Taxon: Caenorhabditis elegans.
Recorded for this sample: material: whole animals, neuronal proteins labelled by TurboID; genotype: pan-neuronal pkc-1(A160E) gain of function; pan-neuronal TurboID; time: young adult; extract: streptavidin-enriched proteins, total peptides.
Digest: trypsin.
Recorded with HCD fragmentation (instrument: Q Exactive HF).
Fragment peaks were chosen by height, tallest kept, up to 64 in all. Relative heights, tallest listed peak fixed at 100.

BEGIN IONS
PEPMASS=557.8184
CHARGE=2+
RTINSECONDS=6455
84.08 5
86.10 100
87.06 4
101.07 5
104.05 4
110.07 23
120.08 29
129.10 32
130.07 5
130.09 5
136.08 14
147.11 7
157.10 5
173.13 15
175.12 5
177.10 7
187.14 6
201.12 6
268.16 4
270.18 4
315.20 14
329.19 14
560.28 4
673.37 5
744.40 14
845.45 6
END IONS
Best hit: GVLTALMNPAK, confident, 99%
Modified residues: none; Formula: C49H87N13O14S; Theoretical neutral mass: 1113.6216 Da; Error: +0.6 ppm; Explained intensity: 63%; Cleavages seen: 7 of 10; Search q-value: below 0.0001; Protein: Saccharopine dehydrogenase (aass-1, U4PFH6)
Peaks accounted for:
Imm-K-NH3	84.08
Imm-L/I	86.10
Imm-N	87.06
Imm-M	104.05
a2	129.10
y1-NH3	130.09
y1	147.11
b2	157.10
y2-NH3	201.12
b3	270.18
y3	315.20
y5	560.28
y6	673.37
y7	744.40
y8	845.45